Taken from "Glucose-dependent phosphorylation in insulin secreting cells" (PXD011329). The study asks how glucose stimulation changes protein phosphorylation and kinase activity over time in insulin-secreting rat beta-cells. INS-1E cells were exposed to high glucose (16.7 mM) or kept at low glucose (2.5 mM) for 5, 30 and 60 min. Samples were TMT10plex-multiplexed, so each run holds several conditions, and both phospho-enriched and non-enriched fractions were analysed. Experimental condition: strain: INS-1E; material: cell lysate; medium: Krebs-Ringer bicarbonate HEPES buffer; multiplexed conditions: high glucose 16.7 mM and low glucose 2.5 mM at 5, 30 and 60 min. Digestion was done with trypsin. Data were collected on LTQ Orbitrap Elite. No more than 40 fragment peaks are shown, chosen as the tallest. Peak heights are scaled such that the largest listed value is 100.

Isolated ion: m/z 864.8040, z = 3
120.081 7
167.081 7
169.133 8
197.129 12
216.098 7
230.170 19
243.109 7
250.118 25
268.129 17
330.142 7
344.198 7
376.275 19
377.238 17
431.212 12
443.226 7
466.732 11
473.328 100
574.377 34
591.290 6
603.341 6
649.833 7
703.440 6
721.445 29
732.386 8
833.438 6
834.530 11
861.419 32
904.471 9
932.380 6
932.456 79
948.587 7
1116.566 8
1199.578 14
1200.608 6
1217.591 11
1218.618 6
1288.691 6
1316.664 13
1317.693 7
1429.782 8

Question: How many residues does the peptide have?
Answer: Residues: 19.

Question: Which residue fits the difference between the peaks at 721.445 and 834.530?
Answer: Gap: 113.085 | Match: leucine or isoleucine (L/I) | Residue mass: 113.084

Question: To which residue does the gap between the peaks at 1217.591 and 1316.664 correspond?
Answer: For a gap of 99.073, the match is valine (V), with residue mass 99.068.

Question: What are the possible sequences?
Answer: [TMT6plex]-FPEEEAPSTVLSQNLFTPK[TMT6plex]
Assignment confidence: 99%
Competing matches: none

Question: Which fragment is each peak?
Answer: y1 = 376.275, y2 = 473.328, y3 = 574.377, y4 = 721.445, y5 = 834.530, b1 = 377.238, b5 = 861.419, b6 = 932.456, b9 = 1217.591, b10 = 1316.664, y4-H2O = 703.440, b9-H2O = 1199.578, internal SQ = 216.098, internal QN = 243.109, internal SQN = 330.142, internal LSQN = 443.226, F immonium = 120.081, tag ion = 230.170

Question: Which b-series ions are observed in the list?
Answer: b1, b5, b6, b9 and b10.